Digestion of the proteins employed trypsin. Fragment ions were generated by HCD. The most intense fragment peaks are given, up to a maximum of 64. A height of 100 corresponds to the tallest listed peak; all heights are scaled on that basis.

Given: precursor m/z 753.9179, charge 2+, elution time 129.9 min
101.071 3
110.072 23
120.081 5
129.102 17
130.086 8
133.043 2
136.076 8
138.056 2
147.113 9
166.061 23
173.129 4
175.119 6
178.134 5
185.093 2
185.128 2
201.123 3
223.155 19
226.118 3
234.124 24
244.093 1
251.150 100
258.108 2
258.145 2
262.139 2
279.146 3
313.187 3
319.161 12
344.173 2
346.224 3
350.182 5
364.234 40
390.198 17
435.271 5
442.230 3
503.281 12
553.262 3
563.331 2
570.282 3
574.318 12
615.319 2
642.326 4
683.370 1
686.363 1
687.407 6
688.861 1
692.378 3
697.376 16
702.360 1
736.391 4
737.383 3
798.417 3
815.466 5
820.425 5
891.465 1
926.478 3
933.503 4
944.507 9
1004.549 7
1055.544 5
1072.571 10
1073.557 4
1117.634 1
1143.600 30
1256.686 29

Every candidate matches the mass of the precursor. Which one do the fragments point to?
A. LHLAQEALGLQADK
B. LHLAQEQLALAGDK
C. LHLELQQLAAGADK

B, namely LHLAQEQLALAGDK. The counts of b and y ions that match are 15 for A, 22 for B and 9 for C.

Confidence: near certain
Fragment ions: b2 at 251.150, b3 at 364.234, y11 at 1143.600, y12 at 1256.686, immonium H at 110.072, a2 at 223.155, y1-18 at 129.102, y4 at 390.198, y13^2 at 697.376, y5 at 503.281, y3 at 319.161, y6 at 574.318, y10 at 1072.571, y1 at 147.113, y9 at 944.507, y1-17 at 130.086, b9 at 1004.549, y7 at 687.407, b4 at 435.271, y8 at 815.466, y10-17 at 1055.544, b7 at 820.425, b8 at 933.503, b3-18 at 346.224, internal-LAQE at 442.230, internal-LAQ at 313.187, immonium Q at 101.071, b6 at 692.378, b5 at 563.331, y2 at 262.139, internal-LA at 185.128, internal-QE at 258.108, internal-AGD at 244.093, b10 at 1117.634, y13-17^2 at 688.861